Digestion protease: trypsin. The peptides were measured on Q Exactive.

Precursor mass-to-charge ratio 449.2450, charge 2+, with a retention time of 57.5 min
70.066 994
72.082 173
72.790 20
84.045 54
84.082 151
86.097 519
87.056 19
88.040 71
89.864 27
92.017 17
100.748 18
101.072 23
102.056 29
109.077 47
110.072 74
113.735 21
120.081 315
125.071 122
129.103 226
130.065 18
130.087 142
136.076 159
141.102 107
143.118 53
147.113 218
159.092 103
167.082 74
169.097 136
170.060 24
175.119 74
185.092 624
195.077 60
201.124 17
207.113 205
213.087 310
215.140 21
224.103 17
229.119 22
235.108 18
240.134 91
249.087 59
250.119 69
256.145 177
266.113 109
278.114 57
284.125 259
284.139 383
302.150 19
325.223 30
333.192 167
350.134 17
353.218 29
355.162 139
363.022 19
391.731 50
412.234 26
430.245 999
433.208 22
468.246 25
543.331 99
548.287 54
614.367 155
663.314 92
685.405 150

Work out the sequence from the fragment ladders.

The neutral mass is 896.475 Da for the 2+ precursor at m/z 449.2450.

y series, read from the C-terminus, beginning at water plus a proton (19.018):
y1 147.113: +128.095 = K
y2 333.192: +186.079 = W
y3 430.245: +97.053 = P
y4 543.331: +113.086 = L/I
y5 614.367: +71.036 = A
y6 685.405: +71.038 = A
Intact peptide (MH+) less the final y ion: 212.08 = perhaps D + P (order unknown)

The b ladder begins at 1.007 (a proton) and is read from the N-terminus:
b2 213.087: +212.080 = perhaps D + P (order unknown)
b3 284.125: +71.038 = A
b4 355.162: +71.037 = A
b5 468.246: +113.084 = L/I
How far from the last b ion to MH+ minus water? 411.23 = a stretch of undetermined residues

That gives [gap 212.080]AALPWK; these steps do not settle the rest. Each L may be isoleucine.

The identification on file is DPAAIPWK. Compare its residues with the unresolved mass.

The gap of 212.080 is DP, calculated 212.080.
The peptide's calculated mass is 896.476 Da.

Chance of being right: 99%
Assignments:
y1 147.113
y2 333.192
y3 430.245
y4 543.331
y5 614.367
y6 685.405
y7(2+) 391.731
b2 213.087
b3 284.125
b4 355.162
b5 468.246
y1-H2O 129.103
y1-NH3 130.087
y3-H2O 412.234
b2-H2O 195.077
b3-H2O 266.113
a1 88.040
a2 185.092
internal PA-CO 141.102
internal PA 169.097
internal PAA 240.134
internal PW-CO 256.145
internal PW 284.139
internal PAAI 353.218
immonium P 70.066
immonium K-NH3 84.082
immonium L/I 86.097
immonium W 159.092